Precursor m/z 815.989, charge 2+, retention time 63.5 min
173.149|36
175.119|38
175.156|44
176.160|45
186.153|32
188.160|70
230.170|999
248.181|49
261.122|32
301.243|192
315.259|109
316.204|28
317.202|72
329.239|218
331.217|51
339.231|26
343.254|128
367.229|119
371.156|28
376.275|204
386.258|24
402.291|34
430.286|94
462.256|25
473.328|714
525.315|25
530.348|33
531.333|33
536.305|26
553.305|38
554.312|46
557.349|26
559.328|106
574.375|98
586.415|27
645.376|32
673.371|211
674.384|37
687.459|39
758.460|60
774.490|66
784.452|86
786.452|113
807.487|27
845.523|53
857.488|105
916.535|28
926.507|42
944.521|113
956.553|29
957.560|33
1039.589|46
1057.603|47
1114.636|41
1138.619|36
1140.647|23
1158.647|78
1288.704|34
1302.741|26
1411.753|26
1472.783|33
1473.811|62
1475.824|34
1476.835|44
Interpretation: [+229.1629]-VTENLASLTPK[+229.1629] (prob. 99%)
Molecular formula: C67[13C]8H129N15[15N]2O22
Calculated mass: 1629.9707 Da
Share of listed intensity explained: 69%
Bonds covered: 10 of 10
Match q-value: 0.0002
Neutral mass: 1629.963 Da
Peak identities:
376.275 y1
473.328 y2
574.375 y3
687.459 y4
774.490 y5
845.523 y6
1302.741 y10
329.239 b1
430.286 b2
559.328 b3
673.371 b4
786.452 b5
857.488 b6
944.521 b7
1057.603 b8
1158.647 b9
557.349 y3-NH3
926.507 b7-H2O
1039.589 b8-H2O
1140.647 b9-H2O
301.243 a1
402.291 a2
531.333 a3
645.376 a4
758.460 a5
807.487 p-NH3++
230.170 intact tag

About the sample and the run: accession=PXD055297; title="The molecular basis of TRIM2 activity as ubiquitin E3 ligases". The study covers Homo sapiens and Mus musculus. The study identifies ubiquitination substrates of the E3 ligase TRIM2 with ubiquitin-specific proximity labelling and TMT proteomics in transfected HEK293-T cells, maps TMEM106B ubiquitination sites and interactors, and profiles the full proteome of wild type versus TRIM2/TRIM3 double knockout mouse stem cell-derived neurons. The sample: method: TMT isobaric labelling, high pH reversed-phase fractionation, nanoLC-MS/MS DDA; fraction: fraction 3. The protease here was trypsin. Fragmentation method: HCD.